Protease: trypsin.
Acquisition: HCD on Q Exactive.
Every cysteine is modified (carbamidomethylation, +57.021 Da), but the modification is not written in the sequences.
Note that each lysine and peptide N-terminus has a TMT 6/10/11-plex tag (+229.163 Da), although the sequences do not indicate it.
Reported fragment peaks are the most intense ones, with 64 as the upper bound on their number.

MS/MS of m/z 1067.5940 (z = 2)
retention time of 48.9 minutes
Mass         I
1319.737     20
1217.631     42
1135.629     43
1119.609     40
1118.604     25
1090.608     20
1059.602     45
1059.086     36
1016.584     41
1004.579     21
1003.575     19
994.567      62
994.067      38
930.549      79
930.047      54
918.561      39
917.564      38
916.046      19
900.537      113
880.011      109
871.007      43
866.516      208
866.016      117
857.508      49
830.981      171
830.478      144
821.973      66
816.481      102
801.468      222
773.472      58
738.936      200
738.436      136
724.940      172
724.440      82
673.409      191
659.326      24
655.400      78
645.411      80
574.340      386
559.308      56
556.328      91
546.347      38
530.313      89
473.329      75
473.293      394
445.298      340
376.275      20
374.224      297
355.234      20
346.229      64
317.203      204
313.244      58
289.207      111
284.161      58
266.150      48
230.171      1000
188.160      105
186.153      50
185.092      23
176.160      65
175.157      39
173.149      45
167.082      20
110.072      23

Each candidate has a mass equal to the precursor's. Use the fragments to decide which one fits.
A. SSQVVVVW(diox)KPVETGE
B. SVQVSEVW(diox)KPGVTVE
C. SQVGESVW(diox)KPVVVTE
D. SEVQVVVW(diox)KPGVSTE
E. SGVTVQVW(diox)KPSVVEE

Choose E, SGVTVQVW(diox)KPSVVEE.

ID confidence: good
Explained peaks: 167.082 (PS-H2O internal), 185.092 (PS internal), 230.171 (tag ion), 266.150 (PSV-H2O internal), 284.161 (PSV internal), 289.207 (a1), 317.203 (b1), 346.229 (a2), 374.224 (b2), 445.298 (a3), 473.293 (b3), 546.347 (a4), 556.328 (b4-H2O), 574.340 (b4), 645.411 (a5), 655.400 (b5-H2O), 659.326 (y6), 673.409 (b5), 738.436 (b9^2+), 738.936 (b9^2+ isotope), 773.472 (a6), 801.468 (b6), 830.478 (b11^2+), 830.981 (b11^2+ isotope), 871.007 (b12-H2O^2+), 880.011 (b12^2+), 900.537 (b7), 994.067 (b14^2+), 994.567 (b14^2+ isotope), 1016.584 (y7), 1059.086 (parent-NH3^2+), 1090.608 (a8), 1118.604 (b8), 1217.631 (y8-NH3)